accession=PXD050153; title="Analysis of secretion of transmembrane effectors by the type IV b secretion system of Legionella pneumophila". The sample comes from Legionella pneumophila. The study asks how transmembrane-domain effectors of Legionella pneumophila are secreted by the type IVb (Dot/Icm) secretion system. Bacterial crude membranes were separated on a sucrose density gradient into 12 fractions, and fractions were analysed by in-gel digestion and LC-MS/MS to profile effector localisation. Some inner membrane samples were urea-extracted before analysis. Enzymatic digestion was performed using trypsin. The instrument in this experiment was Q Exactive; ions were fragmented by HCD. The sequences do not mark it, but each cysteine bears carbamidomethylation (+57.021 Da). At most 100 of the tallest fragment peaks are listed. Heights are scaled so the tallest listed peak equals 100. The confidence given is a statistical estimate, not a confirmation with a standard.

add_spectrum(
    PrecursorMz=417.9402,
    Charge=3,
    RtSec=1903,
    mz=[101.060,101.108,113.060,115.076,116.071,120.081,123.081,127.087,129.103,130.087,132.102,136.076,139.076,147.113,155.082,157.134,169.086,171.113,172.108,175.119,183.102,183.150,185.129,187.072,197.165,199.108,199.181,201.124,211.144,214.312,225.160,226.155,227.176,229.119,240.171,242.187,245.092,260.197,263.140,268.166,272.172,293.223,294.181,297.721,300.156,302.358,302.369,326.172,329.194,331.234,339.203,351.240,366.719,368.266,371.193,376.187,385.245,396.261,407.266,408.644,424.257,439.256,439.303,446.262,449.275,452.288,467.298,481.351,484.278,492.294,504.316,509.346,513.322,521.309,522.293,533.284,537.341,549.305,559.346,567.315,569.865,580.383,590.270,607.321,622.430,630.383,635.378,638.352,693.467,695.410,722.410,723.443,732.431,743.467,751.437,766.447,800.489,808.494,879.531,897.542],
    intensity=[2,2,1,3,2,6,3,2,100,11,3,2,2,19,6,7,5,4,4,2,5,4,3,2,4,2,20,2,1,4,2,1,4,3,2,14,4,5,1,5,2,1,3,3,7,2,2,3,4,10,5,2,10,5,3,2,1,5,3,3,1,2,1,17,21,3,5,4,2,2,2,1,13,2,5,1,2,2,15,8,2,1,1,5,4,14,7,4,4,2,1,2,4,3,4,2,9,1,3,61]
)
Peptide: ILKPGLALDALK (prob. 0.50); ILKPGLALDAIK (prob. 0.50)
Peak labels for the first candidate: y1 (147.11), y2 (260.20), y3 (331.23), y4 (446.26), y5 (559.35), y6 (630.38), y7 (743.47), y8 (800.49), y9 (897.54), y9 2+ (449.28), y10 2+ (513.32), y11 2+ (569.87), b2 (227.18), b5 (509.35), b6 (622.43), b7 (693.47), y1-H2O (129.10), y1-NH3 (130.09), y2-H2O (242.19), y9-H2O (879.53), y10-H2O 2+ (504.32), b9-H2O 2+ (452.29), a2 (199.18), a5 (481.35), PG-CO internal (127.09), PG internal (155.08), LA-CO internal (157.13), GL internal (171.11), LA internal (185.13), DA internal (187.07), LD-CO internal (201.12), KP internal (226.16), LD internal (229.12), PGL internal (268.17), ALD internal (300.16), PGLA internal (339.20), ALDA internal (371.19), LKPG internal (396.26), PGLALD internal (567.32), immonium K (101.11)